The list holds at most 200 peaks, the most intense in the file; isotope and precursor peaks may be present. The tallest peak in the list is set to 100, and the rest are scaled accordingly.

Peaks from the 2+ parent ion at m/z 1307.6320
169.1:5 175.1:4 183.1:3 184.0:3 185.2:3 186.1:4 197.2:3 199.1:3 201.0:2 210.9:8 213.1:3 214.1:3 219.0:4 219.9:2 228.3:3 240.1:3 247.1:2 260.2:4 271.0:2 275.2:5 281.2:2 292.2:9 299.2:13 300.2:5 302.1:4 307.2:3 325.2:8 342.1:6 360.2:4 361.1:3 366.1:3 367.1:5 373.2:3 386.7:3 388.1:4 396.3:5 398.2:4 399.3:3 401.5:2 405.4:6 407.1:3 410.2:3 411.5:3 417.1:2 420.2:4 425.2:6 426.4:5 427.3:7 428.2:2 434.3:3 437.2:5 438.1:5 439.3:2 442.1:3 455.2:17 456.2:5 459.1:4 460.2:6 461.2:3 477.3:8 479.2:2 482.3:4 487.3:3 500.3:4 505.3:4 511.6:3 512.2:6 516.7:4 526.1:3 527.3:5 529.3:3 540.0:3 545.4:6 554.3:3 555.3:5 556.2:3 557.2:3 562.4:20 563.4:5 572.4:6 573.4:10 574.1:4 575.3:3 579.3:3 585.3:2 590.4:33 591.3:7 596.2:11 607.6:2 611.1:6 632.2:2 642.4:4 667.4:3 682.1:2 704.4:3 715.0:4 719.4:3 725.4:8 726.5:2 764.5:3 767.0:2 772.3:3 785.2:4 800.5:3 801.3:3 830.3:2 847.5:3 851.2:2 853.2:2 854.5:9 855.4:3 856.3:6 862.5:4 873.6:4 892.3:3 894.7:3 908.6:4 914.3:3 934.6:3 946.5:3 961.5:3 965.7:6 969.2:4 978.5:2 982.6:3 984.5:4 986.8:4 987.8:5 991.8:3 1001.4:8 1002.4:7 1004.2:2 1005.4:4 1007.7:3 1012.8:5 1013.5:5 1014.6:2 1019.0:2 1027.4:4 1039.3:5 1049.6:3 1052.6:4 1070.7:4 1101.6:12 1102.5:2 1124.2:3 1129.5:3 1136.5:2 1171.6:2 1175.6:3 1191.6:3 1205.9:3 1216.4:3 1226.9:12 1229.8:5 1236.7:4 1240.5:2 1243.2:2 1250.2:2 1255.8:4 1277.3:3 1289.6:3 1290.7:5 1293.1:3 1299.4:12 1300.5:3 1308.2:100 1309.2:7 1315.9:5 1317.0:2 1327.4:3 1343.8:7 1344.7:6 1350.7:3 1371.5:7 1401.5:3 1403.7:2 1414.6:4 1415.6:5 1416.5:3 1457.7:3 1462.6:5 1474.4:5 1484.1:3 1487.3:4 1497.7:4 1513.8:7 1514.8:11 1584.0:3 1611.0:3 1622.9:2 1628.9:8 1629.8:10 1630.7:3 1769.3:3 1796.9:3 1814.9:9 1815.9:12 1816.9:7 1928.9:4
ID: YKGQIPIWDVANEVFEENGSYR (very high)
Formula: C119H172N30O37
Calculated monoisotopic mass: 2613.2500 Da
Error: -0.2 ppm
Matched intensity: 26%
Backbone bonds with an ion: 17 of 21
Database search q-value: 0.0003
Precursor neutral mass: 2613.249 Da
Fragment annotation: 175.1 is y1 | 275.2 is b2-NH3 | 292.2 is b2 | 425.2 is y3 | 460.2 is b4-NH3 | 461.2 is b4-NH3 13C | 477.3 is b4 | 482.3 is y4 | 562.4 is a5 | 572.4 is b5-H2O | 573.4 is b5-NH3 | 579.3 is y5-NH3 | 590.4 is b5 | 591.3 is b5 13C | 596.2 is y5 | 725.4 is y6 | 726.5 is y6 13C | 800.5 is b7 | 854.5 is y7 | 855.4 is y7 13C | 984.5 is y8-NH3 | 1001.4 is y8 | 1002.4 is y8 13C | 1101.6 is b9 | 1102.5 is b9 13C | 1229.8 is y10 | 1343.8 is y11 | 1344.7 is y11 13C | 1414.6 is y12 | 1513.8 is y13 | 1514.8 is b13 | 1628.9 is y14 | 1814.9 is y15 | 1815.9 is y15 13C

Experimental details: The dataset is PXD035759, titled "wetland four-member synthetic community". Sample conditions: organism: Ruminiclostridium cellulolyticum + Desulfovibrio vulgaris + Methanospirillum hungatei + Methanosaeta concilii; strain: H10 + Hildenborough + JF-1 + GP6; material: cells (quad-culture cell pellet); medium: modified VM medium with 10 g/L cellulose. Digestion of the proteins employed trypsin. Precursors were fragmented using HCD; instrument: LTQ Orbitrap Elite. Fragment masses are of low resolution, good to about 0.5 m/z.